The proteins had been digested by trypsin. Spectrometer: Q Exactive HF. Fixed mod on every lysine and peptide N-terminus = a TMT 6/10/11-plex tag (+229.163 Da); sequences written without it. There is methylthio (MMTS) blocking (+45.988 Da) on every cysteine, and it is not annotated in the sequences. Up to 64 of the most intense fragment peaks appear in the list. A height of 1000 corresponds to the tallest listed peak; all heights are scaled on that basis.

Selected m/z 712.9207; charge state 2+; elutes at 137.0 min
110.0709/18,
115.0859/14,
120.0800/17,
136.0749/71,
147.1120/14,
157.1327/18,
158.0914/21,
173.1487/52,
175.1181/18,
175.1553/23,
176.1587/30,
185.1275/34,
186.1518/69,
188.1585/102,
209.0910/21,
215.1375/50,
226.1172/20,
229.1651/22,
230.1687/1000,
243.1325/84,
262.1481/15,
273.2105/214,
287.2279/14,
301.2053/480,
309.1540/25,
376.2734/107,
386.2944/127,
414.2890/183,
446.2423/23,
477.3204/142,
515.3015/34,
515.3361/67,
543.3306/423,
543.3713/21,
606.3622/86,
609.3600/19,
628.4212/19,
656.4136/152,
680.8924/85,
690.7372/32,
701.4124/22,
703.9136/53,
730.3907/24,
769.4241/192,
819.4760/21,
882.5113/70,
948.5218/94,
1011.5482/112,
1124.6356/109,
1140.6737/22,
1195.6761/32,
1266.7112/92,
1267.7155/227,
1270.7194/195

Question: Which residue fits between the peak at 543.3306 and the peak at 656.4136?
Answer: Observed 113.0830, residue mass 113.0841, matched to leucine or isoleucine (L/I).

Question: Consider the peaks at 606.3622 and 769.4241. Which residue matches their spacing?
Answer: The peaks are 163.0619 apart, matching tyrosine (Y) with residue mass 163.0633.

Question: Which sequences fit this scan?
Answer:
1) ALEIYQ[Deamidated]TK (confident, 99%)

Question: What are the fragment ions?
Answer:
ion	m/z
tag ion	230.1687
b1	301.2053
b3	543.3306
a1	273.2105
y4	769.4241
b2	414.2890
b4	656.4136
y2	477.3204
a2	386.2944
y6	1011.5482
y7	1124.6356
y1	376.2734
b6	948.5218
y3	606.3622
internal LE	243.1325
Imm-Y	136.0749
y5	882.5113
a3	515.3361
precursor-H2O²⁺	703.9136
internal LE-CO	215.1375
b5	819.4760
a4	628.4212

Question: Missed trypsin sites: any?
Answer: None present.